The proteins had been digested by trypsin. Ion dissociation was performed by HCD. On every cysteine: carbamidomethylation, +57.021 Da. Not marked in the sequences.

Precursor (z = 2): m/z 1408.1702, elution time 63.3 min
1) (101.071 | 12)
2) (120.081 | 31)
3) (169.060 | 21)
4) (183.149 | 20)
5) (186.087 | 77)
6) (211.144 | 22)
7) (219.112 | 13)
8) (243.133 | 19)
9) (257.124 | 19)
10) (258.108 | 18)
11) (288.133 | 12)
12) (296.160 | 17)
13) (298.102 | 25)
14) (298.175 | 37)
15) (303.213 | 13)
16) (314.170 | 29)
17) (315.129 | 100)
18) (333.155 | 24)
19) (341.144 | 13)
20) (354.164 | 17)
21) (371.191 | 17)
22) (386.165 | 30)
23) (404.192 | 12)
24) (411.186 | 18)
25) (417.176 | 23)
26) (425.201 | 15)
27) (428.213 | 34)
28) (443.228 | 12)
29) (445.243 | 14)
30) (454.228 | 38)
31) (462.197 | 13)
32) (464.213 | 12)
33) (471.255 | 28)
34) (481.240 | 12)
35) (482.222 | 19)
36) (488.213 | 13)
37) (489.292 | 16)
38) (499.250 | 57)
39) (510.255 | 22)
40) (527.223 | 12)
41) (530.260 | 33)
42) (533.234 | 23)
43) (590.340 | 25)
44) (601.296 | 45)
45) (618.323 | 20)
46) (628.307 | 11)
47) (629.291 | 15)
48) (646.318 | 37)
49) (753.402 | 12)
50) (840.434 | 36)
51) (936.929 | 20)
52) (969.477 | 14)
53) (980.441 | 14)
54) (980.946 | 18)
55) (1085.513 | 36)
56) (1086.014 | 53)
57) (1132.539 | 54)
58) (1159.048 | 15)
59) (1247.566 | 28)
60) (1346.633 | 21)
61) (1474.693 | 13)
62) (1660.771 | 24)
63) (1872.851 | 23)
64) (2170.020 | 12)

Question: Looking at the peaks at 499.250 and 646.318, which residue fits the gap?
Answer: Between the peaks lies a gap of 147.068, matching phenylalanine (F), for which the residue mass is 147.068.

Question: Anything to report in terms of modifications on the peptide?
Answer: No, none.

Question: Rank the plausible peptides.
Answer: GQELAFPLSPDWQVDYESYTWRK
Probability correct: 99%
Close rivals: nothing close

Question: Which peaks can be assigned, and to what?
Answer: {"imm(Q)": 101.071, "imm(F)": 120.081, "b2-NH3+": 169.060, "int. PL-CO": 183.149, "b2+": 186.087, "int. PL": 211.144, "int. AF": 219.112, "int. EL": 243.133, "int. QE": 258.108, "int. TW": 288.133, "int. ELA-H2O": 296.160, "b3-NH3+": 298.102, "int. PLS": 298.175, "y2+": 303.213, "int. ELA": 314.170, "b3+": 315.129, "int. QEL": 371.191, "b4-NH3+": 411.186, "b4+": 428.213, "int. FPLS": 445.243, "a5+": 471.255, "b5-H2O+": 481.240, "b5-NH3+": 482.222, "y3+": 489.292, "b5+": 499.250, "int. PLSPD": 510.255, "int. PDWQ": 527.223, "y4+": 590.340, "a6+": 618.323, "b6-H2O+": 628.307, "b6-NH3+": 629.291, "b6+": 646.318, "y5+": 753.402, "y6+": 840.434, "y14++": 936.929, "y7+": 969.477, "y15++": 980.441, "y15++ iso1": 980.946, "y17++": 1085.513, "y17++ iso1": 1086.014, "y8+": 1132.539, "y18++": 1159.048, "y9+": 1247.566, "y10+": 1346.633, "y11+": 1474.693, "y12+": 1660.771, "y14+": 1872.851, "y17+": 2170.020}

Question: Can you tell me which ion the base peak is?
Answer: That peak, m/z 315.129, is b3+: the first 3 residues (GQE), charge 1+.